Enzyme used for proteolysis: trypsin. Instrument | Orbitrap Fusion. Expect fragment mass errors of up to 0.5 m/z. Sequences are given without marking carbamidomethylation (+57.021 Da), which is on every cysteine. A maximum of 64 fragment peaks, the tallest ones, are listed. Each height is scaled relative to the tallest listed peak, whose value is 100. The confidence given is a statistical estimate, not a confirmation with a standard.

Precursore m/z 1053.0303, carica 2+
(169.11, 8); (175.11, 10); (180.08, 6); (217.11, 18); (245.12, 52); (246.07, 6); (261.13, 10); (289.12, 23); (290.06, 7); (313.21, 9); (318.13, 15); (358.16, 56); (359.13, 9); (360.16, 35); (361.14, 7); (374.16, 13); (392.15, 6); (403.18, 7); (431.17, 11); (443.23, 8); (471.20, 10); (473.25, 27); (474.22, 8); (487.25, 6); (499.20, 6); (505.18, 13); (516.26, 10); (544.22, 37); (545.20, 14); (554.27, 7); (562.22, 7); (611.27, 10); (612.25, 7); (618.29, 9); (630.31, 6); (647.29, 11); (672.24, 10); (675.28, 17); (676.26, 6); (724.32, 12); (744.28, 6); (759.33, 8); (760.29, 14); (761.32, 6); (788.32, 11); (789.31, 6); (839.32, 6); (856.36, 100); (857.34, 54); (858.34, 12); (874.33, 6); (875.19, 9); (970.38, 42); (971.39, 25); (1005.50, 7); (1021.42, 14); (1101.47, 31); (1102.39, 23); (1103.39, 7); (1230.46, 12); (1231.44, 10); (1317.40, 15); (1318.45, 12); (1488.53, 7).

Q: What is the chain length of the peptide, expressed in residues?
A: Its length is 19 residues.

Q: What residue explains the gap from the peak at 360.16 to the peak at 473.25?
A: The separation is 113.09, consistent with leucine or isoleucine (L/I) at residue mass 113.08.

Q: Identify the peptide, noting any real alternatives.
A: LMLLM[+15.9949]GLSEMNPSQALANR [95%]

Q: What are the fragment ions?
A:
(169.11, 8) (?); (175.11, 10) (y1); (180.08, 6) (?); (217.11, 18) (a2); (245.12, 52) (b2); (246.07, 6) (?); (261.13, 10) (?); (289.12, 23) (y2); (290.06, 7) (?); (313.21, 9) (?); (318.13, 15) (?); (358.16, 56) (b3); (359.13, 9) (b3 13C); (360.16, 35) (y3); (361.14, 7) (y3 13C); (374.16, 13) (?); (392.15, 6) (?); (403.18, 7) (?); (431.17, 11) (?); (443.23, 8) (a4); (471.20, 10) (b4); (473.25, 27) (y4); (474.22, 8) (y4 13C); (487.25, 6) (?); (499.20, 6) (?); (505.18, 13) (?); (516.26, 10) (?); (544.22, 37) (y5); (545.20, 14) (y5 13C); (554.27, 7) (?); (562.22, 7) (?); (611.27, 10) (?); (612.25, 7) (?); (618.29, 9) (b5); (630.31, 6) (?); (647.29, 11) (a6); (672.24, 10) (y6); (675.28, 17) (b6); (676.26, 6) (b6 13C); (724.32, 12) (?); (744.28, 6) (y14 2+); (759.33, 8) (y7); (760.29, 14) (a7); (761.32, 6) (?); (788.32, 11) (b7); (789.31, 6) (b7 13C); (839.32, 6) (y8-NH3); (856.36, 100) (y8); (857.34, 54) (y8 13C); (858.34, 12) (?); (874.33, 6) (y16 2+); (875.19, 9) (?); (970.38, 42) (y9); (971.39, 25) (y9 13C); (1005.50, 7) (?); (1021.42, 14) (?); (1101.47, 31) (y10); (1102.39, 23) (y10 13C); (1103.39, 7) (?); (1230.46, 12) (y11); (1231.44, 10) (y11 13C); (1317.40, 15) (?); (1318.45, 12) (?); (1488.53, 7) (?).

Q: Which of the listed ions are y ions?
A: y1, y2, y3, y4, y5, y6, y7, y8, y9, y10, y11, y14 and y16.

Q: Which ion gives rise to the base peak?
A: For m/z 856.36, the assignment is y8: the last 8 residues (PSQALANR), charge 1+.